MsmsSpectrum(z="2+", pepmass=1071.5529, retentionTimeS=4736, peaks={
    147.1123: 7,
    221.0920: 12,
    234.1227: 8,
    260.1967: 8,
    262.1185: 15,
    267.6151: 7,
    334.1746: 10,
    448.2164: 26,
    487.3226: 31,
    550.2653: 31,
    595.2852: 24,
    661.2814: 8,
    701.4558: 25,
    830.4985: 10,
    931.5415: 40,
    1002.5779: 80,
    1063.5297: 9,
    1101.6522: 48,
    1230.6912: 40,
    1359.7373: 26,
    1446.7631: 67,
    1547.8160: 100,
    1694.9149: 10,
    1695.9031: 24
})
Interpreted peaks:
147.11  y1 +K
260.20  y2 +L
487.32  y4 +NL
701.46  y6 +TL
830.50  y7 +E
931.54  y8 +T
1002.58  y9 +A
1101.65  y10 +V
1230.69  y11 +E
1359.74  y12 +E
1446.76  y13 +S
1547.82  y14 +T
221.09  b2 +YG
334.17  b3 +I
448.22  b4 +N
595.29  b5 +F
234.12  internal NF-28
262.12  internal NF
ID: YGINFTSEEVATETLNLLK
Conf.: 99%
Modifications: none
Calculated monoisotopic mass: 2141.0892 Da
Error: +0.9 ppm
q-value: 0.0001
From protein: E3 ubiquitin-protein ligase HEL2 (HEL2, Q05580)
Protein positions: 133-151
Precursor neutral mass: 2141.091 Da

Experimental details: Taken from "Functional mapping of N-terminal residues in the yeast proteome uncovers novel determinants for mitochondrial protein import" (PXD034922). Species of origin: Saccharomyces cerevisiae. Sample details: strain: BY4741; material: cells; genotype: ARD1-protein A tagged; treatment: bait Ard1p (NatA); extract: IgG affinity purification of translating ribosomes (sel-TRAP). Protease for the digest: trypsin. Spectra were acquired by HCD fragmentation; the instrument was Q Exactive.